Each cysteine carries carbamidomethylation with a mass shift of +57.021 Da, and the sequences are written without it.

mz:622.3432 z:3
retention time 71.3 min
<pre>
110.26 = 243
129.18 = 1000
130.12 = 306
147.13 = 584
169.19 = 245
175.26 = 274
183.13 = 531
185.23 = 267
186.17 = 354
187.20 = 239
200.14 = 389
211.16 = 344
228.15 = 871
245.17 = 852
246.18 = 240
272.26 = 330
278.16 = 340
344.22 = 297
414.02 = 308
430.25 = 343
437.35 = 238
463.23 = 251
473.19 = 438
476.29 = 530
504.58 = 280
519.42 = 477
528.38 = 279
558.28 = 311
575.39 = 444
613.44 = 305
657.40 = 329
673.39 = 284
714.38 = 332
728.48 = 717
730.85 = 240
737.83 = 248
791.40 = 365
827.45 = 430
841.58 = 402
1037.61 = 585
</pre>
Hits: {"PM(+15.99)VEIGGKPILWHIMK": 0.99}
PTMs: oxidation on M2
Calculated mass: 1864.0103 Da
Bond coverage: 11 of 15
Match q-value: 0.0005
Measured neutral mass: 1864.008 Da
Residues the ladder does not order: P1-M2, I5-K8
Labelled peaks:
ion	m/z
imm. H	110.26
y1-H2O	129.18
y1	147.13
b2	245.17
y2	278.16
b3	344.22
b9(2+)	463.23
b4	473.19
y8(2+)	519.42
y4	528.38
y5	714.38
b13(2+)	737.83
y6	827.45
y8	1037.61

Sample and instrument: Recorded for this sample: organism: Salmonella enterica serovar Typhimurium; material: cells; medium: M9CA medium with glucose. Digestion protease: trypsin. Instrument | Orbitrap Fusion Lumos. Expect fragment mass errors of up to 0.5 m/z.